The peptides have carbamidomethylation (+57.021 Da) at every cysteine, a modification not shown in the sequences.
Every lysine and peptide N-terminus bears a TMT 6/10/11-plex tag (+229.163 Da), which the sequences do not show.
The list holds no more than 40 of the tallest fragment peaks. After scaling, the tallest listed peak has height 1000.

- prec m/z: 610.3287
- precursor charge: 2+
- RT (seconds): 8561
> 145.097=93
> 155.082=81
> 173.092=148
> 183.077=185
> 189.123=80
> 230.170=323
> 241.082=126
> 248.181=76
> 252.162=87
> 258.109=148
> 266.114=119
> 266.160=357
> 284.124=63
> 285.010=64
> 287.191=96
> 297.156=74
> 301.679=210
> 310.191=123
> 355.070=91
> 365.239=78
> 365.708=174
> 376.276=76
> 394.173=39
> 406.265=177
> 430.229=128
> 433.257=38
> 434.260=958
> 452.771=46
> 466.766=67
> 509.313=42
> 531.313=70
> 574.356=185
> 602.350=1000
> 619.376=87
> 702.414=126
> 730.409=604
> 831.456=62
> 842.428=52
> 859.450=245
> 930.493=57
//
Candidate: GFPAQEATAV
Match confidence: high
Explained intensity: 67% | Bonds covered: 8 of 9 | Protein's organism: Homo sapiens | Precursor neutral mass: 1218.643 Da | Order not shown by the fragments: A9-V10
Fragment annotation:
| m/z | ion |
|---|---|
| 189.123 | y2 |
| 287.191 | b1 |
| 434.260 | b2 |
| 531.313 | b3 |
| 602.350 | b4 |
| 730.409 | b5 |
| 859.450 | b6 |
| 930.493 | b7 |
| 842.428 | b6-17 |
| 406.265 | a2 |
| 574.356 | a4 |
| 702.414 | a5 |
| 831.456 | a6 |
| 145.097 | int(AT-28) |
| 155.082 | int(AT-18) |
| 173.092 | int(AT) |
| 258.109 | int(QE) |
| 297.156 | int(PAQ) |
| 230.170 | cleaved tag |

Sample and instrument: The material is from Homo sapiens. Conditions of this sample: material: lung tissue; clinical group: never-smoker lung adenocarcinoma without EGFR or ALK alteration; extract: tryptic peptides, high-pH reversed-phase fraction, global proteome; fraction: 8. Peptides were produced with trypsin as the protease. The mass spectrometer used was Q Exactive, with HCD as the fragmentation method.